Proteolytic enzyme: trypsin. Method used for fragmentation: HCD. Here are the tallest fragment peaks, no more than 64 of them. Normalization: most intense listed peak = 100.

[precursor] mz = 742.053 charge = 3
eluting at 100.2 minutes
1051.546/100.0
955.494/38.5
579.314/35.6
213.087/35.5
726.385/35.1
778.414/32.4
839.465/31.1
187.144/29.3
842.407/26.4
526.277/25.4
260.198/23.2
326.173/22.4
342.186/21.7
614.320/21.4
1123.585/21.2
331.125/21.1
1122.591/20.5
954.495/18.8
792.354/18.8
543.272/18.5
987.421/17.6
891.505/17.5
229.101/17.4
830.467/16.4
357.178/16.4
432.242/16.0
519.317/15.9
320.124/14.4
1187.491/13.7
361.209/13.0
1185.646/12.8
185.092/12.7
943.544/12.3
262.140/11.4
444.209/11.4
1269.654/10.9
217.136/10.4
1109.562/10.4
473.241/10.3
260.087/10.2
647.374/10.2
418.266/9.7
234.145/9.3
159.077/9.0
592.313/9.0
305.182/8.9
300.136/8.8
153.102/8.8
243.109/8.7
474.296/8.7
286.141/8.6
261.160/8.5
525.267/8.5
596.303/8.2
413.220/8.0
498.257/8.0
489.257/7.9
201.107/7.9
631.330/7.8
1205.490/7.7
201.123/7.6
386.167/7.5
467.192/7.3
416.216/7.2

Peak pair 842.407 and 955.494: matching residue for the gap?
Gap: 113.087 | Match: leucine or isoleucine (L/I) | Residue mass: 113.084

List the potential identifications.
- ASGDLVAPMLFAPDLFFGDLK [0.99]

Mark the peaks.
b2 = 159.077 | PM-28 internal = 201.107 | PD internal = 213.087 | PM internal = 229.101 | SGD internal = 260.087 | y2 = 260.198 | LF internal = 261.160 | GDL internal = 286.141 | APM internal = 300.136 | FGD internal = 320.124 | PDL internal = 326.173 | b4 = 331.125 | PML internal = 342.186 | APML internal = 413.220 | a5 = 416.216 | y4 = 432.242 | b5 = 444.209 | FFGD internal = 467.192 | PDLF internal = 473.241 | PMLF internal = 489.257 | b6-18 = 525.267 | y9^2 = 526.277 | y5 = 579.314 | b7-18 = 596.303 | b7 = 614.320 | y6 = 726.385 | y7 = 839.465 | b9 = 842.407 | y8 = 954.495 | b10 = 955.494 | y9 = 1051.546 | y10 = 1122.591 | y10 iso1 = 1123.585 | y11 = 1269.654
Probably co-isolated: SPNSPMEPFMSMIMQTLASK (3+), giving b2 = 185.092 | y2 = 234.145 | y3 = 305.182 | b4 = 386.167 | y4 = 418.266 | y5 = 519.317 | y6 = 647.374 | y7 = 778.414 | b9 = 987.421